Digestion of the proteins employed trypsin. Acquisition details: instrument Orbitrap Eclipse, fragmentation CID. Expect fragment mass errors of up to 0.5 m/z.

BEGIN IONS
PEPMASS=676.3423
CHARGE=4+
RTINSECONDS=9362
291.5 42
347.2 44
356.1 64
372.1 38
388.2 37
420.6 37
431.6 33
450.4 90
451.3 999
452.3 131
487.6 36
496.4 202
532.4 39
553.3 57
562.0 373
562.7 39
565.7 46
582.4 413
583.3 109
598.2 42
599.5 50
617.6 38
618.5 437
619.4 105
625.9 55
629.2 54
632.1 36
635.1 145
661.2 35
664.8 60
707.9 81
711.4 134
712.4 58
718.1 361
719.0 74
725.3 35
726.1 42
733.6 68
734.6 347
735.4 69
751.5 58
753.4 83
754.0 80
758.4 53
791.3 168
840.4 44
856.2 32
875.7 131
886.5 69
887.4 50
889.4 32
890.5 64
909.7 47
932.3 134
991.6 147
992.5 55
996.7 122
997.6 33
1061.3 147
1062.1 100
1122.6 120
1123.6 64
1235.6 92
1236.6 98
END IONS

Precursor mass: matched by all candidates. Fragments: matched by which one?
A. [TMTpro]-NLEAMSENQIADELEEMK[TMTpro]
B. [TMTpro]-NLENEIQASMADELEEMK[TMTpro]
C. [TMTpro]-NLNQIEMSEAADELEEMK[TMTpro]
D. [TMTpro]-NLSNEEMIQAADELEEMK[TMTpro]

D: [TMTpro]-NLSNEEMIQAADELEEMK[TMTpro]. Count of matched b and y ions: 11 for A, 11 for B, 12 for C and 18 for D.

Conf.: 0.99
Annotation: 451.3 (y1+) | 452.3 (y1+ isotope) | 496.4 (b6++) | 532.4 (b2+) | 562.0 (b7++) | 582.4 (y2+) | 583.3 (y2+ isotope) | 618.5 (b8++) | 635.1 (y8++) | 711.4 (y3+) | 712.4 (y3+ isotope) | 718.1 (b10++) | 734.6 (y10++) | 753.4 (b11++) | 791.3 (y11++) | 840.4 (y4+) | 875.7 (b13++) | 932.3 (b14++) | 991.6 (b6+) | 992.5 (b6+ isotope) | 996.7 (b15++) | 1061.3 (b16++) | 1122.6 (b7+) | 1123.6 (b7+ isotope) | 1235.6 (b8+)